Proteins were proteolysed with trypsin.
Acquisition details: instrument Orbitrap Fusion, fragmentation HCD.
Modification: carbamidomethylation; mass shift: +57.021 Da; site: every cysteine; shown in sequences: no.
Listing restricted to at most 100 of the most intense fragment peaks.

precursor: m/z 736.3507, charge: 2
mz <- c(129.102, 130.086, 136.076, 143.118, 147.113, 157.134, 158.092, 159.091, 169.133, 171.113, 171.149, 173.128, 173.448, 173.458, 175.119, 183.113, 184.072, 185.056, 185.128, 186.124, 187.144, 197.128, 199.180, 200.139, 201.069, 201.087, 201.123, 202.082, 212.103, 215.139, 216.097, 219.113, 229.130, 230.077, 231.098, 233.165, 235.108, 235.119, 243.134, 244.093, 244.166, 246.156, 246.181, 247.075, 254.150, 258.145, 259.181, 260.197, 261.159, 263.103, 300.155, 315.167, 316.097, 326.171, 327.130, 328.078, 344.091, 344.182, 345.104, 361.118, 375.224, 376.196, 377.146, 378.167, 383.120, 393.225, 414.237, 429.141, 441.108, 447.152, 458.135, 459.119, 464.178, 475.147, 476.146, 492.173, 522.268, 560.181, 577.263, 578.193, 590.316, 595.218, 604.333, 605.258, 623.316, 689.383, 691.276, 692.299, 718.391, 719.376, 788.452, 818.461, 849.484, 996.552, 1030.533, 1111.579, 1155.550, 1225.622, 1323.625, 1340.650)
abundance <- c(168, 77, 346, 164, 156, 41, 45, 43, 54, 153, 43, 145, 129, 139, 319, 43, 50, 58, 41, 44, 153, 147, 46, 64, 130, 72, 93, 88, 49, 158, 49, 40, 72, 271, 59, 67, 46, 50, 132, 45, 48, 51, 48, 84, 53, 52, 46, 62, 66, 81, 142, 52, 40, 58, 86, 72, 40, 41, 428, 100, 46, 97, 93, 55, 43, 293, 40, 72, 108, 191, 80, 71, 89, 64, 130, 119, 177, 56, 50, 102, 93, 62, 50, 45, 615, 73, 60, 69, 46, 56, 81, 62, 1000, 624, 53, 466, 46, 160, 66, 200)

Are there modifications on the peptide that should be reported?
Yes. To report: deamidation on N2.

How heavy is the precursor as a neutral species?
Applying (m/z − 1.00728) × 2 yields 1470.687 Da.

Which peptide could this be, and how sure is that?
MN[+0.9840]NDFILTEFAR
Certainty: very high, 99%

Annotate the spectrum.
mz,ion
158.092,y1-NH3
175.119,y1
187.144,int(LT-CO)
197.128,int(LT-H2O)
202.082,int(N[+0.9840]N-CO)
215.139,int(LT)
219.113,int(FA)
229.130,y2-NH3
230.077,int(N[+0.9840]N)
231.098,int(TE)
233.165,int(FI-CO)
235.108,int(DF-CO)
246.156,y2
247.075,b2
261.159,int(FI)
263.103,int(DF)
326.171,int(LTE-H2O)
344.091,b3-NH3
344.182,int(LTE)
345.104,int(N[+0.9840]ND)
361.118,b3
376.196,y3-NH3
377.146,int(NDF)
378.167,int(TEF)
393.225,y3
458.135,b4-H2O
459.119,b4-NH3
476.146,b4
492.173,int(N[+0.9840]NDF)
522.268,y4
623.316,y5
718.391,y6-H2O
719.376,y6-NH3
849.484,y7
996.552,y8
1111.579,y9
1225.622,y10
1323.625,y11-NH3
1340.650,y11

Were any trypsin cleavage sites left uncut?
It has none.

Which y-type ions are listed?
y1, y2, y3, y4, y5, y7, y8, y9, y10 and y11.